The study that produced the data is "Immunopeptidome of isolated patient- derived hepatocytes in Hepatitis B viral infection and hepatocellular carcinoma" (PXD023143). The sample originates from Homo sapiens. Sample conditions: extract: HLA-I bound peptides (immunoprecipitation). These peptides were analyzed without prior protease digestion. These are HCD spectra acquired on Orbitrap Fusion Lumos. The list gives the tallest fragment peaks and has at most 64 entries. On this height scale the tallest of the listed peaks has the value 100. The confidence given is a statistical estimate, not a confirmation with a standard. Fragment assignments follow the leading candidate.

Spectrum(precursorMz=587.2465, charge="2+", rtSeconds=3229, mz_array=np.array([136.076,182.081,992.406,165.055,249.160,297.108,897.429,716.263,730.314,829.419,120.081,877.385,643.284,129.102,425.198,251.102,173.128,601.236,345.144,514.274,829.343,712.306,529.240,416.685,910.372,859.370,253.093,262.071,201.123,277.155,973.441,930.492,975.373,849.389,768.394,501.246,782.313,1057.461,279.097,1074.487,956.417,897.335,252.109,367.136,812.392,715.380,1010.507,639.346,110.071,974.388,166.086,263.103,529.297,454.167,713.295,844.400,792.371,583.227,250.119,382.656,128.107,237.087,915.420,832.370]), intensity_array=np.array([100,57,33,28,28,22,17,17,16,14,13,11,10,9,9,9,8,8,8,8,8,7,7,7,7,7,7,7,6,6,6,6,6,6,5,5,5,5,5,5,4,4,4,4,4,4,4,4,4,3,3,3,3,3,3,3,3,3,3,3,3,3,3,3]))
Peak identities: y1 = 182.081; y2 = 297.108; y6 = 782.313; y7 = 897.335; b2 = 277.155; b4 = 529.240; b5 = 643.284; b6 = 730.314; b7 = 877.385; b8 = 992.406; y2-H2O = 279.097; y6-H2O++ = 382.656; b6-H2O = 712.306; b6-NH3 = 713.295; b7-H2O = 859.370; a2 = 249.160; a4 = 501.246; a7 = 849.389; internal HN = 252.109; internal DH = 253.093; internal FD = 263.103; internal DHN = 367.136; internal DHNS = 454.167; H immonium = 110.071; F immonium = 120.081; Y immonium = 136.076
Call: YLDHNSFDY (99%)
PTMs: none | Calculated mass: 1172.4775 Da | Precursor error: +0.8 ppm | Bonds covered: 7 of 8 | Protein match: Toll-like receptor 10 (TLR10, Q9BXR5) | Measured neutral mass: 1172.478 Da | Residues whose order the peaks leave open: Y1-L2